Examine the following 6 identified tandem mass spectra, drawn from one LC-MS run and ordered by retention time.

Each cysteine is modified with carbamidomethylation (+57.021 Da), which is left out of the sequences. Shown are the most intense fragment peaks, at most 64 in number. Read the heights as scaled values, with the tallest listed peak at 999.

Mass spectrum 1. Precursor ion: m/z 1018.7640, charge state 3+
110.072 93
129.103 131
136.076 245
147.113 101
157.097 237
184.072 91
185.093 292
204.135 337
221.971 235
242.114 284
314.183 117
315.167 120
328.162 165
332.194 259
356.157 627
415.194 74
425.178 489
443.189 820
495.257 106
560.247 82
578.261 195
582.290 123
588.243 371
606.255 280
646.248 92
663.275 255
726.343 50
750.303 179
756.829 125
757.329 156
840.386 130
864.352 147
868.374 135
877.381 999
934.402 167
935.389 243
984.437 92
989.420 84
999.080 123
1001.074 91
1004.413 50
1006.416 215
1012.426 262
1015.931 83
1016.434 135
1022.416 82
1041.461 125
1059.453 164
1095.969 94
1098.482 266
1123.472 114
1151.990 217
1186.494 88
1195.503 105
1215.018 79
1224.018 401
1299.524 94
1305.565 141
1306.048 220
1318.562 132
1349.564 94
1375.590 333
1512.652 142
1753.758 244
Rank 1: [+42.0106]-SGGNSYGSGGASYNPGSHGGYGGGSGGGSSYQGK
Match confidence: fairly high
Share of listed intensity explained: 55%
Cleavages seen: 21 of 33
Protein: Interleukin enhancer-binding factor 3 (ILF3, Q12906)
Annotated peaks:
110.072 → H immonium
129.103 → y1-H2O
136.076 → Y immonium
147.113 → y1
204.135 → y2
242.114 → internal PGS
314.183 → y3-H2O
315.167 → y3-NH3
332.194 → y3
356.157 → internal NPGS
495.257 → y4
582.290 → y5
726.343 → y7
756.829 → y17^2
757.329 → y17^2 M+1
840.386 → y9
868.374 → y20-H2O^2
877.381 → y20^2
934.402 → y21^2
984.437 → y11
1015.931 → y22^2
1016.434 → y22^2 M+1
1041.461 → y12
1059.453 → y23^2
1098.482 → y13
1123.472 → y25^2
1151.990 → y26^2
1186.494 → y27-H2O^2
1195.503 → y27^2
1215.018 → y28-H2O^2
1224.018 → y28^2
1318.562 → y15
1375.590 → y16
1512.652 → y17
1753.758 → y20

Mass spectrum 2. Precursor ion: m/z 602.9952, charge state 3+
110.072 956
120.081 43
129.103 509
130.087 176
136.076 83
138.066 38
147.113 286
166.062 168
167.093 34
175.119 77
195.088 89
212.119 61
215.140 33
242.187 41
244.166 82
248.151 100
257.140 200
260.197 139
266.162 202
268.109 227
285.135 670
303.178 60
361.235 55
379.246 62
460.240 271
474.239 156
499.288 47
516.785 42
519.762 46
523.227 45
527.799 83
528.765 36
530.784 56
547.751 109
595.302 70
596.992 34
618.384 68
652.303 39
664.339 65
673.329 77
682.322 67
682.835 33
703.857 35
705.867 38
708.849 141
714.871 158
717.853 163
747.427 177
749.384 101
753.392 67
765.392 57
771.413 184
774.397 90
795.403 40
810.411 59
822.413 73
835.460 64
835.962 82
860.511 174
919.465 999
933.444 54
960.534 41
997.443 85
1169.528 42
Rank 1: HKITSADGHIESSALLK
Match confidence: high
Share of listed intensity explained: 55%
Cleavages seen: 11 of 16
Protein: Oxidation resistance protein 1 (OXR1, Q8N573)
Annotated peaks:
110.072 → H immonium
129.103 → y1-H2O
130.087 → y1-NH3
147.113 → y1
167.093 → internal GH-CO
195.088 → internal GH
215.140 → internal IT
242.187 → y2-H2O
248.151 → b2-H2O
260.197 → y2
266.162 → b2
361.235 → b3-H2O
379.246 → b3
474.239 → b9^2
499.288 → y9^2
527.799 → y10^2
530.784 → b10^2
595.302 → b11^2
596.992 → precursor-H2O^3
618.384 → y6
673.329 → b13-H2O^2
705.867 → y14-H2O^2
708.849 → b14-H2O^2
714.871 → y14^2
717.853 → b14^2
747.427 → y7
753.392 → b7
765.392 → b15-H2O^2
771.413 → y15^2
774.397 → b15^2
810.411 → b8
835.460 → y16^2
835.962 → y16^2 M+1
860.511 → y8

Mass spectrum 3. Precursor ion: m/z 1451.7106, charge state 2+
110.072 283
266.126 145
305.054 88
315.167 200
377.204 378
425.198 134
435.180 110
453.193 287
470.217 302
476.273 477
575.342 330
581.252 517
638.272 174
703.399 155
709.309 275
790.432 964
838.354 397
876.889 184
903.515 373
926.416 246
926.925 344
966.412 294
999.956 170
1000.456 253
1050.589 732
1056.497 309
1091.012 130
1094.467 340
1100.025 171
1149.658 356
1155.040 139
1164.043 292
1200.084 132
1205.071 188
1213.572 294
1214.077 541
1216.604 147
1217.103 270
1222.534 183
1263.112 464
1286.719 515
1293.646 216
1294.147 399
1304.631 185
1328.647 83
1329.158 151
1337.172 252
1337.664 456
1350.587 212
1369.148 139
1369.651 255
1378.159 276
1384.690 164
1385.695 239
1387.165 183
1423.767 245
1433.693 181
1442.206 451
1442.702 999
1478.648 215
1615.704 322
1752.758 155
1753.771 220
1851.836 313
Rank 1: MPSHQGAEQQQQQHHVFISQVVTEK selected as M+1
Match confidence: fairly high
Share of listed intensity explained: 94%
Cleavages seen: 23 of 24
Protein: Protein transport protein Sec31A (SEC31A, O94979)
Annotated peaks:
110.072 → H immonium
266.126 → internal HQ
315.167 → internal SQV
377.204 → y3
425.198 → a4
435.180 → b4-H2O
453.193 → b4
476.273 → y4
575.342 → y5
581.252 → b5
638.272 → b6
703.399 → y6
709.309 → b7
790.432 → y7
838.354 → b8
876.889 → b15^2
903.515 → y8
926.416 → b16^2
926.925 → b16^2 M+1
966.412 → b9
999.956 → b17^2
1000.456 → b17^2 M+1
1050.589 → y9
1056.497 → b18^2
1091.012 → b19-H2O^2
1094.467 → b10
1100.025 → b19^2
1149.658 → y10
1155.040 → b20-H2O^2
1164.043 → b20^2
1205.071 → b21-NH3^2
1213.572 → b21^2
1214.077 → b21^2 M+1
1216.604 → y21-NH3^2
1217.103 → y21-NH3^2 M+1
1222.534 → b11
1263.112 → b22^2
1286.719 → y11
1293.646 → y22^2
1294.147 → y22^2 M+1
1304.631 → b23-H2O^2
1328.647 → y23-NH3^2
1329.158 → y23-NH3^2 M+1
1337.172 → y23^2
1337.664 → y23^2 M+1
1350.587 → b12
1369.148 → b24-H2O^2
1369.651 → b24-NH3^2
1378.159 → b24^2
1385.695 → y24^2
1423.767 → y12
1442.206 → precursor-H2O^2
1442.702 → precursor-NH3^2
1478.648 → b13
1615.704 → b14
1752.758 → b15
1753.771 → b15 M+1
1851.836 → b16

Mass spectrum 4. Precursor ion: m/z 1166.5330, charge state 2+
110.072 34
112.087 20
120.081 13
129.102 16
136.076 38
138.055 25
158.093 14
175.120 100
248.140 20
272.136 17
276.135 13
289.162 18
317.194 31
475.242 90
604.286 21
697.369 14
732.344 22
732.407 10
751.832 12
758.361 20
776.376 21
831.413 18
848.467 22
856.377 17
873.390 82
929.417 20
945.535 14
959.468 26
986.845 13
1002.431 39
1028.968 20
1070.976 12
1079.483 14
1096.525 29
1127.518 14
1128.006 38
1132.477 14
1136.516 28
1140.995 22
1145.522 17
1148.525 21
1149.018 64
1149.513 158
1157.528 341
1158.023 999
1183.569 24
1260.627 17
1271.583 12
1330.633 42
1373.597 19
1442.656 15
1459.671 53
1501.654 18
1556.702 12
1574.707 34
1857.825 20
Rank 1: QFYYRDEFSHQVQEWNR
Match confidence: high
Share of listed intensity explained: 85%
Cleavages seen: 13 of 16
Protein: Transcription elongation factor SPT6 (SUPT6H, Q7KZ85)
Annotated peaks:
110.072 → H immonium
112.087 → R-NH3 immonium
120.081 → F immonium
136.076 → Y immonium
158.093 → y1-NH3
175.120 → y1
248.140 → a2
272.136 → y2-NH3
276.135 → b2
289.162 → y2
475.242 → y3
604.286 → y4
732.344 → y5
758.361 → b5
831.413 → y6
873.390 → b6
929.417 → b14^2
959.468 → y7
1002.431 → b7
1028.968 → y15^2
1079.483 → b16^2
1096.525 → y8
1132.477 → b8-NH3
1149.513 → b8
1157.528 → precursor-H2O^2
1158.023 → precursor-NH3^2
1183.569 → y9
1330.633 → y10
1373.597 → b10
1442.656 → y11-NH3
1459.671 → y11
1501.654 → b11
1556.702 → y12-H2O
1574.707 → y12
1857.825 → b14

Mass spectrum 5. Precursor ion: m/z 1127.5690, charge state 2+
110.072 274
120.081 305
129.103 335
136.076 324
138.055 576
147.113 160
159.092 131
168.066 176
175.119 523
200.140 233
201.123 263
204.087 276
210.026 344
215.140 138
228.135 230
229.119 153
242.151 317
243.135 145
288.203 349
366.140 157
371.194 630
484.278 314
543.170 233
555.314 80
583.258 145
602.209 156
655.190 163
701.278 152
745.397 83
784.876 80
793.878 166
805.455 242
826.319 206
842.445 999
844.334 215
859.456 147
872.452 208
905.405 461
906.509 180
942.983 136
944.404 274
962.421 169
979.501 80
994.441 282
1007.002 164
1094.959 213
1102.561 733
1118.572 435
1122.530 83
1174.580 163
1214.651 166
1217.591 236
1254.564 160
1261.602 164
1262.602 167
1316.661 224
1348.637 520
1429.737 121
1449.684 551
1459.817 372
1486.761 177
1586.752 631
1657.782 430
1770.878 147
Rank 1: LQELLAHTSSWEEELAELR
Match confidence: high
Share of listed intensity explained: 39%
Cleavages seen: 12 of 18
Protein: FYVE and coiled-coil domain-containing protein 1 (FYCO1, Q9BQS8)
Annotated peaks:
110.072 → H immonium
159.092 → W immonium
175.119 → y1
242.151 → b2
288.203 → y2
371.194 → b3
484.278 → b4
784.876 → y13-H2O^2
793.878 → y13^2
805.455 → b7
859.456 → y7
906.509 → b8
1007.002 → y17^2
1118.572 → precursor-H2O^2
1174.580 → y9
1261.602 → y10
1262.602 → y10 M+1
1348.637 → y11
1449.684 → y12
1586.752 → y13
1657.782 → y14
1770.878 → y15

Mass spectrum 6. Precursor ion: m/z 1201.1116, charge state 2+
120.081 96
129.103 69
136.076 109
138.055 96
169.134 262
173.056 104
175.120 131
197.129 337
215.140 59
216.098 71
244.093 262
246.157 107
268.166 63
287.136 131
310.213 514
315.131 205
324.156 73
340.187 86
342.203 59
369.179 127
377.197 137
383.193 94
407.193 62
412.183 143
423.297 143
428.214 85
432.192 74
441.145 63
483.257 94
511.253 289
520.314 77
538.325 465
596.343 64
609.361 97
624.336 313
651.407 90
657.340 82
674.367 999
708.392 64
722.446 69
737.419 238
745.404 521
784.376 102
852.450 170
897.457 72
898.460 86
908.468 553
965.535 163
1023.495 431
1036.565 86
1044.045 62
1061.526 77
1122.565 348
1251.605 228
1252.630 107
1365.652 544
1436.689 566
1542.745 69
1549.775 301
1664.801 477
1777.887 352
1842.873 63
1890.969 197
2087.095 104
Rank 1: N[+0.9840]GAAPVLLDLANEVDYAPSLMAR
Match confidence: high
Share of listed intensity explained: 86%
Cleavages seen: 19 of 22
Protein: CDAN1-interacting nuclease 1 (CDIN1, Q9Y2V0)
Annotated peaks:
136.076 → Y immonium
169.134 → internal PV-CO
173.056 → b2
175.120 → y1
197.129 → internal PV
216.098 → a3
244.093 → b3
246.157 → y2
268.166 → internal APV
287.136 → a4
310.213 → internal PVL
315.131 → b4
342.203 → internal LLD
377.197 → y3
412.183 → b5
423.297 → internal PVLL
428.214 → internal LANE
483.257 → a6
511.253 → b6
538.325 → internal PVLLD
596.343 → a7
624.336 → b7
651.407 → internal PVLLDL
657.340 → y6-NH3
674.367 → y6
737.419 → b8
745.404 → y7
852.450 → b9
908.468 → y8
965.535 → b10
1023.495 → y9
1036.565 → b11
1044.045 → y19^2
1122.565 → y10
1251.605 → y11
1365.652 → y12
1436.689 → y13
1549.775 → y14
1664.801 → y15
1777.887 → y16
1890.969 → y17
2087.095 → y19

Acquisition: Sample from Homo sapiens. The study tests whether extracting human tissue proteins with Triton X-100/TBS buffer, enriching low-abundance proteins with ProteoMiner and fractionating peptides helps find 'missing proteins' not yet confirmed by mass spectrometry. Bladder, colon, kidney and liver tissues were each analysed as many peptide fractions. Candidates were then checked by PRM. Conditions of this sample: material: bladder tissue; method: LC-MS/MS, Q Exactive HF. Enzyme: trypsin. MS2 fragmentation method: HCD.